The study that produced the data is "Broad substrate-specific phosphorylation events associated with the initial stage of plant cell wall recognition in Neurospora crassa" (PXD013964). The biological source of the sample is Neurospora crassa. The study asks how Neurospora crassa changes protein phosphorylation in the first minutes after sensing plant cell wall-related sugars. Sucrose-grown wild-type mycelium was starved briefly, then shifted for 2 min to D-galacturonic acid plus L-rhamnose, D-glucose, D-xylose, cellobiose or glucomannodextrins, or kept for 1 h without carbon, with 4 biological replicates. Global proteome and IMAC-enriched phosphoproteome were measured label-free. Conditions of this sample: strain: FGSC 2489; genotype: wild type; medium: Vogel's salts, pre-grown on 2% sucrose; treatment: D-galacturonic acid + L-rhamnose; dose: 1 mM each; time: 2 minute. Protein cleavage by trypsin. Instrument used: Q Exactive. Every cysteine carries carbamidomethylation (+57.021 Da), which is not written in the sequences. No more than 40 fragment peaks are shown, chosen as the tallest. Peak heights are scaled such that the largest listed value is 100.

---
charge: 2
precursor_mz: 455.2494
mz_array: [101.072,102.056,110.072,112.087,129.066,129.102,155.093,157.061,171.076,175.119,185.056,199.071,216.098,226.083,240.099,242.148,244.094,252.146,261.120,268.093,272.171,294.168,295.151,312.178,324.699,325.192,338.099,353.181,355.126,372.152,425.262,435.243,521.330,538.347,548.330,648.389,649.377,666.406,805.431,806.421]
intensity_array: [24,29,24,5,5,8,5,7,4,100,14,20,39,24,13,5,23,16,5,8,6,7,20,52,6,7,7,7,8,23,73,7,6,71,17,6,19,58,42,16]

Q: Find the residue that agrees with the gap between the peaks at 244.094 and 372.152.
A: With a residue mass of 128.059, glutamine (Q) matches the gap of 128.058.

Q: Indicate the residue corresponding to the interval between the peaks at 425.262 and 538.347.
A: The step is 113.085; leucine or isoleucine (L/I) has residue mass 113.084 and matches it.

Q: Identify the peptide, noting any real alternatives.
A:
1. NEQLIHR [almost certain]

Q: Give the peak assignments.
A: y1 175.119, y3 425.262, y4 538.347, y5 666.406, y2 312.178, a2 216.098, Imm-E 102.056, Imm-H 110.072, b2-H2O 226.083, Imm-Q 101.072, b3 372.152, b2 244.094, y2-NH3 295.151, y5-NH3 649.377, b3-NH3 355.126, y2-H2O 294.168, y5-NH3^2 325.192, Imm-R-NH3 112.087, internal QL 242.148

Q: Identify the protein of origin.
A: Malate dehydrogenase (tca-15, Q7S1D6), residues 216 to 222.

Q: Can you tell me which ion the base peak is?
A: The identity of the m/z 175.119 peak is y1: the last residue (R), charge 1+.

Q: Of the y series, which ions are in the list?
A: y1, y2, y3, y4 and y5.

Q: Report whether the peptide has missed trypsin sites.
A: None present.